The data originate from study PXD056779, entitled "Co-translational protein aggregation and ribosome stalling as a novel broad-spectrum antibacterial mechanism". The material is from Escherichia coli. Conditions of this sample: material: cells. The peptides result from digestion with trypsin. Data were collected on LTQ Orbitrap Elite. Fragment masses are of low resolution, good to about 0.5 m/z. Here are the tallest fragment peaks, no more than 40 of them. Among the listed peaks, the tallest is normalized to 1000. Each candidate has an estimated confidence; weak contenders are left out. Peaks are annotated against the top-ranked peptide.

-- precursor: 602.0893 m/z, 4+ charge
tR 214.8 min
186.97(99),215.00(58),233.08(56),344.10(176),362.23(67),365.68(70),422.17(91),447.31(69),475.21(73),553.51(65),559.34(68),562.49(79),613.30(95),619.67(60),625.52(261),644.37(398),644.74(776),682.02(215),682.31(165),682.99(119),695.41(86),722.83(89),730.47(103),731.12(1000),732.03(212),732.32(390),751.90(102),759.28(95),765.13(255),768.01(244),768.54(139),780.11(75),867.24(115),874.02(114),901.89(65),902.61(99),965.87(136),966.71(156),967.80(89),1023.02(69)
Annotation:
- 215.00: b2+
- 344.10: b3-H2O+
- 362.23: b3+
- 365.68: y6++
- 422.17: y7++
- 447.31: a4+
- 475.21: b4+
- 625.52: y17+++
- 644.74: y18+++
- 682.31: y19+++
- 722.83: y12++
- 730.47: y6+
- 731.12: y20+++
- 765.13: y21+++
- 867.24: b17++
- 901.89: y16++
- 965.87: y18++ or b19-NH3++
- 1023.02: y19++
Proposed peptide: ITFIGAGSTIFVKNILGDVFHR - 0.99
Modifications: none
Elemental formula: C113H177N29O29
Bond coverage: 10 of 21
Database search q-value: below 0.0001
Precursor neutral mass: 2404.328 Da
Residues the ladder does not order: G7-I10, F11-I15, D18-R22